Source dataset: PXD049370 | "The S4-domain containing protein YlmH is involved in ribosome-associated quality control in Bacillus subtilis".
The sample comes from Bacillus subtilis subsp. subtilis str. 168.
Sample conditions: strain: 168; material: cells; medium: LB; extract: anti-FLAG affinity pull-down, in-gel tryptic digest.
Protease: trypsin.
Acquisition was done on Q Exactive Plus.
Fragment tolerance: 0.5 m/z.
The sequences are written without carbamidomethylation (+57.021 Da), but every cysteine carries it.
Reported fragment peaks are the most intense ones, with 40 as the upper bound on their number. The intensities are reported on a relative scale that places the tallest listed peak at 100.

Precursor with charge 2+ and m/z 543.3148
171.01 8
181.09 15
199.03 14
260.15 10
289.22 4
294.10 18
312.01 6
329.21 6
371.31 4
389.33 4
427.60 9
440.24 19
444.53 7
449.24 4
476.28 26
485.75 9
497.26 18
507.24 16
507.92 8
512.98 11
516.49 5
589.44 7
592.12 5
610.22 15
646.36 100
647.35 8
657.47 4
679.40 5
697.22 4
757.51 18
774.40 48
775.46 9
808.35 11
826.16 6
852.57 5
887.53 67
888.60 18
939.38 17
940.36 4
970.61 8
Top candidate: (+26.02)-ATLQGLSELK - 0.80 or another sequence or form - 0.20
Fragment annotation: 171.01 is a2, 181.09 is b2-H2O, 199.03 is b2, 260.15 is y2, 294.10 is b3-H2O, 371.31 is y3-H2O, 389.33 is y3, 440.24 is b4, 476.28 is y4, 485.75 is y9-H2O 2+, 497.26 is b5, 589.44 is y5, 610.22 is b6, 646.36 is y6, 647.35 is y6 13C, 679.40 is b7-H2O, 697.22 is b7, 774.40 is y7, 775.46 is y7 13C, 808.35 is b8-H2O, 887.53 is y8, 888.60 is y8 13C, 939.38 is b9, 940.36 is b9 13C, 970.61 is y9-H2O